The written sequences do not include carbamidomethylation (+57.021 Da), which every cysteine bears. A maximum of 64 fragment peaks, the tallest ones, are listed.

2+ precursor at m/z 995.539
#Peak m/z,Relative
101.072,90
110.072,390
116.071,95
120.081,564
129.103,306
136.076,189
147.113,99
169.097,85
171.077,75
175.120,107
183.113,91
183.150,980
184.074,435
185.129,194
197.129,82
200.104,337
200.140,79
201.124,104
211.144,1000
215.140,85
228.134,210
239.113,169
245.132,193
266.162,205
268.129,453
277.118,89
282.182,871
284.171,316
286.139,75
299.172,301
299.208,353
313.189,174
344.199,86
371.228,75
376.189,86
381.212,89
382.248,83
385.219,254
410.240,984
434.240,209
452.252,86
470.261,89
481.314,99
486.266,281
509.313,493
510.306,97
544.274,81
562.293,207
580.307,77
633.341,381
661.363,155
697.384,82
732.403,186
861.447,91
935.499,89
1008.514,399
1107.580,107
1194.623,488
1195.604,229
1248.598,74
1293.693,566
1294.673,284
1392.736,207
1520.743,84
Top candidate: STPLAQVVSVFEVFTTHK - near certain
Chemical formula: C92H144N22O27
Theoretical neutral mass: 1989.0571 Da
Matched intensity: 54%
Source protein: RNA binding protein (NCU02765, Q7SE29)
Location: 38-55
Species: Neurospora crassa
Stretches of unproven order: S1-P3, L4-A5
Annotated peaks:
101.072,imm Q
110.072,imm H
120.081,imm F
129.103,y1-H2O
147.113,y1
171.077,b2-H2O
266.162,y2-H2O
268.129,b3-H2O
282.182,int PLA
284.171,y2
286.139,b3
299.172,int AQV
313.189,int LAQ
376.189,int VFE
381.212,b4-H2O
385.219,y3
410.240,int PLAQ
452.252,b5-H2O
470.261,b5
486.266,y4
580.307,b6-H2O
633.341,y5
697.384,b7
732.403,y6
861.447,y7
1008.514,y8
1107.580,y9
1194.623,y10
1293.693,y11
1392.736,y12

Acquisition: The sample derives from Neurospora crassa. The protein sample was treated with trypsin for digestion. Mass spectrometer used: Q Exactive.